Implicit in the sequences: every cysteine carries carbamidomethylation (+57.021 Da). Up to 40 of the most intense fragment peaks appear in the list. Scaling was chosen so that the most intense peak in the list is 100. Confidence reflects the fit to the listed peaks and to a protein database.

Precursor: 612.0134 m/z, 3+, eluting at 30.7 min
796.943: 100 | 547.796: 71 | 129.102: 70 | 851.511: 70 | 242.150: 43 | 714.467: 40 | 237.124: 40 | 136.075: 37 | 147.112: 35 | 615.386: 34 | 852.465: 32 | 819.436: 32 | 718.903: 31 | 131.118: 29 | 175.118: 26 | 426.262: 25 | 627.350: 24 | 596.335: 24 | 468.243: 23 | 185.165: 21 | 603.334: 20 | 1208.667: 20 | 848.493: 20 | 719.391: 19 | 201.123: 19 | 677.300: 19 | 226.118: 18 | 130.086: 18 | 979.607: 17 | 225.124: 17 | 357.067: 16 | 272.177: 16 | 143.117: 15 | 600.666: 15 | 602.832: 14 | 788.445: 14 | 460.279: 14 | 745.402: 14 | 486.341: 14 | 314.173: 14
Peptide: LQGVDINDKHVEVIVR
Chance of being right: 99%
Calculated mass: 1833.0108 Da
Mass error: +4.1 ppm
Intensity explained: 40%
Bond coverage: 8 of 15
Protein: DNA-directed RNA polymerase subunit beta' (rpoC, B0MHE6)
Location: 1047-1062
Organism: Anaerostipes caccae
Matched peaks: y1 at 175.118 | b2-NH3 at 225.124 | b2 at 242.150 | y7++ at 426.262 | y4 at 486.341 | y10-NH3++ at 596.335 | y5 at 615.386 | y12++ at 718.903 | y14++ at 796.943 | y7 at 851.511 | y15-NH3++ at 852.465 | y8 at 979.607 | y10 at 1208.667

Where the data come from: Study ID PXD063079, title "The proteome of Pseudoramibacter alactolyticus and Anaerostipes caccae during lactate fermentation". The study's record names Anaerostipes caccae and Pseudoramibacter alactolyticus. The digesting enzyme was trypsin. Fragmentation: HCD; instrument: Q Exactive.